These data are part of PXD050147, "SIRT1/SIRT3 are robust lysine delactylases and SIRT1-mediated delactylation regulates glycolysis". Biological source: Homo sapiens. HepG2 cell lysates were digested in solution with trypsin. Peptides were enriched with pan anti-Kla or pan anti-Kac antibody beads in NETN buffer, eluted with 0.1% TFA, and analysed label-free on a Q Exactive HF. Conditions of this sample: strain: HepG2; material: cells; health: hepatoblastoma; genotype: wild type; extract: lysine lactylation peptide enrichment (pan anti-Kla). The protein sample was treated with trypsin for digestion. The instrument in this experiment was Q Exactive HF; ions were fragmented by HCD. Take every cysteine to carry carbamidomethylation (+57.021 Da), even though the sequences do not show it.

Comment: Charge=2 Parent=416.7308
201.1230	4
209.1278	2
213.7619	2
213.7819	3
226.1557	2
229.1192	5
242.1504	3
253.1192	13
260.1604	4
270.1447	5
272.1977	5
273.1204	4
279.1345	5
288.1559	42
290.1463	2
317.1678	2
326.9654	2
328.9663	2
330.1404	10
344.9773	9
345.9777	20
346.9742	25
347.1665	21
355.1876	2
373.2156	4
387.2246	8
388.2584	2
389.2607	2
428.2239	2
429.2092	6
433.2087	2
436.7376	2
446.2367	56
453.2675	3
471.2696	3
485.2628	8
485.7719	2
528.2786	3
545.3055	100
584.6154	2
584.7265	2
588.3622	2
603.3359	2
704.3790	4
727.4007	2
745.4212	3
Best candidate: SK[Lactyl]VVGDR
Conf.: 0.75
Not ruled out: none close
Observed mass: 831.447 Da
Ions assigned: 260.1604 a2+, 270.1447 b2-H2O+, 273.1204 y2-NH3+, 288.1559 b2+, 290.1463 y2+, 330.1404 y3-NH3+, 347.1665 y3+, 373.2156 y6++, 387.2246 b3+, 428.2239 y4-H2O+, 429.2092 y4-NH3+, 446.2367 y4+, 528.2786 y5-NH3+, 545.3055 y5+, 745.4212 y6+